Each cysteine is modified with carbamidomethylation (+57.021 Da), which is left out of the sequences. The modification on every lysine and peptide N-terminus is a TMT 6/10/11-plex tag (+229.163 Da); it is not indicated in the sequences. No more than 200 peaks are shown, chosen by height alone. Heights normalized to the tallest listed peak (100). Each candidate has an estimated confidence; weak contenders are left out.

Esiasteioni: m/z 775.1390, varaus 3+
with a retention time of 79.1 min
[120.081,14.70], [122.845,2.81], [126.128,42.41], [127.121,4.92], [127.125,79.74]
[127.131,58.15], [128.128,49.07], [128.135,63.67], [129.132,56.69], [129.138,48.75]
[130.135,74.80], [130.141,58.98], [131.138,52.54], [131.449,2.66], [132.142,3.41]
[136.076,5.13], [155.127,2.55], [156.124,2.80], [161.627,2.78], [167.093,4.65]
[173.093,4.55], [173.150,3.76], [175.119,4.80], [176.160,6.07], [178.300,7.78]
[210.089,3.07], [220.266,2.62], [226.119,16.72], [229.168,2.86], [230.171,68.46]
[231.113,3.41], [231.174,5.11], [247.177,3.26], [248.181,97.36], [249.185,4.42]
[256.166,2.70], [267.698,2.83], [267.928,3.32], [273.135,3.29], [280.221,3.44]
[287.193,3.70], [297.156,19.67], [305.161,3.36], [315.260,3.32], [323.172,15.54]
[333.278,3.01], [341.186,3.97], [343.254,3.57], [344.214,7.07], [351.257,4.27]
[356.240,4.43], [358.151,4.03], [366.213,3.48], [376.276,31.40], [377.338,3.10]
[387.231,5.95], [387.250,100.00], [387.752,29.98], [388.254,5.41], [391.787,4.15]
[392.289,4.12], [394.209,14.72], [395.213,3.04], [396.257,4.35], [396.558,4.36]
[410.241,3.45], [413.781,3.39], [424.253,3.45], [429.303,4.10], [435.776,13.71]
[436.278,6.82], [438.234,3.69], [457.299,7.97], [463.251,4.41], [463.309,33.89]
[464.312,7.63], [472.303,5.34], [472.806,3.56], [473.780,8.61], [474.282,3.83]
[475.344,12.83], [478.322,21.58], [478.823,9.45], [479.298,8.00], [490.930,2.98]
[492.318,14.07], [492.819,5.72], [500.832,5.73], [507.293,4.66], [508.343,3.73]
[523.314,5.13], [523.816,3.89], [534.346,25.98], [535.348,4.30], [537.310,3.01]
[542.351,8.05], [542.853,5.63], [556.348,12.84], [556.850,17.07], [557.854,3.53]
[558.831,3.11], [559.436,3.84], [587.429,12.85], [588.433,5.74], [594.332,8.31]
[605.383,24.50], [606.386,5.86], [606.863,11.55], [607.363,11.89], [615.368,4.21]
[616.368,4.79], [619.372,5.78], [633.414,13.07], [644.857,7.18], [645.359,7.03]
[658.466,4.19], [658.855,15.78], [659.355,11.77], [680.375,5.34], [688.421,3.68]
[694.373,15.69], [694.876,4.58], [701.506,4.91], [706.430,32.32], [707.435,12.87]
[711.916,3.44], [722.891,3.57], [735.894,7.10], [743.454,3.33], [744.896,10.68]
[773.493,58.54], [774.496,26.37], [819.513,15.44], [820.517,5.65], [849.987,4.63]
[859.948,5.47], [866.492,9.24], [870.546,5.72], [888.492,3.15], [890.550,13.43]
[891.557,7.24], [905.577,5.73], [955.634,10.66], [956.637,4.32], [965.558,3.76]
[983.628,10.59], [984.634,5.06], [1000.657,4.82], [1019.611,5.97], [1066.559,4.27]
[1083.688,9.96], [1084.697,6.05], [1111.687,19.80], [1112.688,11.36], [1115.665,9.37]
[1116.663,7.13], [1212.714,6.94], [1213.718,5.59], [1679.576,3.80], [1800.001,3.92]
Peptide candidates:
1) KADPLQPPQALTAASK, probability 99%
Modified residues: only the fixed ones
Elemental formula: C96[13C]12H182N23[15N]3O29
Monoisotopic mass: 2322.3880 Da
Error: +3.1 ppm
Intensity explained: 71%
Bond coverage: 14 of 15
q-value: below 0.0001
Peak assignments: reporter = 126.128, reporter = 127.121, reporter = 127.125, reporter = 127.131, reporter = 128.128, reporter = 128.135, reporter = 129.132, reporter = 129.138, reporter = 130.135, reporter = 130.141, reporter = 131.138, reporter 13C = 132.142, internal-TA = 173.093, internal-QP = 226.119, whole tag = 230.171, whole tag 13C = 231.174, internal-PQA = 297.156, internal-QPP = 323.172, y1 = 376.276, b3(2+) = 387.250, b3(2+) 13C = 387.752, b3(2+) 13C2 = 388.254, internal-PPQA = 394.209, internal-PPQA 13C = 395.213, internal-PQAL = 410.241, b4(2+) = 435.776, b4(2+) 13C = 436.278, y2 = 463.309, y2 13C = 464.312, b5(2+) = 492.318, b5(2+) 13C = 492.819, internal-PPQAL = 507.293, y3 = 534.346, y3 13C = 535.348, b6(2+) = 556.348, b6(2+) 13C = 556.850, a1 = 559.436, b1 = 587.429, b1 13C = 588.433, y4 = 605.383, y4 13C = 606.386, y10(2+) = 606.863, y10(2+) 13C = 607.363, b2 = 658.466, y5-18 = 688.421, y5 = 706.430, y5 13C = 707.435, b3 = 773.493, b3 13C = 774.496, y6 = 819.513, y6 13C = 820.517, b4 = 870.546, y7 = 890.550, y7 13C = 891.557, a5 = 955.634, a5 13C = 956.637, b15-18(2+) = 965.558, b5 = 983.628, b5 13C = 984.634, a6 = 1083.688, a6 13C = 1084.697, b6 = 1111.687, b6 13C = 1112.688, y9 = 1115.665, y9 13C = 1116.663, y10 = 1212.714, y10 13C = 1213.718

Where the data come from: Material from Mus musculus was analysed. Sample details: material: spinal cord, Triton X-100 insoluble fraction; extract: 0.5% Triton X-100 insoluble fraction. Protease for the digest: trypsin. Instrument: Orbitrap Fusion Lumos.